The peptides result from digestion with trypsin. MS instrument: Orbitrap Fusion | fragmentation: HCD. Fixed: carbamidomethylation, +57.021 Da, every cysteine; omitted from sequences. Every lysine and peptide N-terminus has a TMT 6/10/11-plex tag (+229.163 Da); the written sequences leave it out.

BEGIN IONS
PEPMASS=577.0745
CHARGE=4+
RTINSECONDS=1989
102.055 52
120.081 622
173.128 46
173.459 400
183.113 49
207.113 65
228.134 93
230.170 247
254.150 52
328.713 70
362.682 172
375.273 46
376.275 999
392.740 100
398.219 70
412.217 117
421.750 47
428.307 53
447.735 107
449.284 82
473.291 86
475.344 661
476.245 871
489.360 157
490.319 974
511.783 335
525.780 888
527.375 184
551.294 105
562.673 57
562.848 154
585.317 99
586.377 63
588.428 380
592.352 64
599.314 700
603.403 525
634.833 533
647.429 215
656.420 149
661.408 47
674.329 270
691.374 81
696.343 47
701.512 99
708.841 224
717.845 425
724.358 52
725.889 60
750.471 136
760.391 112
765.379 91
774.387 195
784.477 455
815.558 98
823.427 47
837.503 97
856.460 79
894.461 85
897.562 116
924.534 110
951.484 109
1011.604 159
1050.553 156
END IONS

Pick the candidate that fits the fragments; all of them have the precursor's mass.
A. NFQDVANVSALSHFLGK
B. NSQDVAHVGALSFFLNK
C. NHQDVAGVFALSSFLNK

Option C, NHQDVAGVFALSSFLNK.

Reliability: very high
Peaks accounted for:
m/z 376.275: y1+
m/z 490.319: y2+
m/z 525.780: b8++
m/z 476.245: b7++
m/z 599.314: b9++
m/z 120.081: immonium F
m/z 634.833: b10++
m/z 603.403: y3+
m/z 230.170: tag ion
m/z 362.682: b4++
m/z 1050.553: b8+
m/z 750.471: y4+
m/z 412.217: b5++
m/z 924.534: y6+
m/z 951.484: b7+
m/z 447.735: b6++
m/z 837.503: y5+
m/z 228.134: int. LN
m/z 473.291: y2-NH3+
m/z 894.461: b6+
m/z 691.374: b11++
m/z 586.377: y3-NH3+
m/z 725.889: b12-H2O++
m/z 724.358: b4+
m/z 823.427: b5+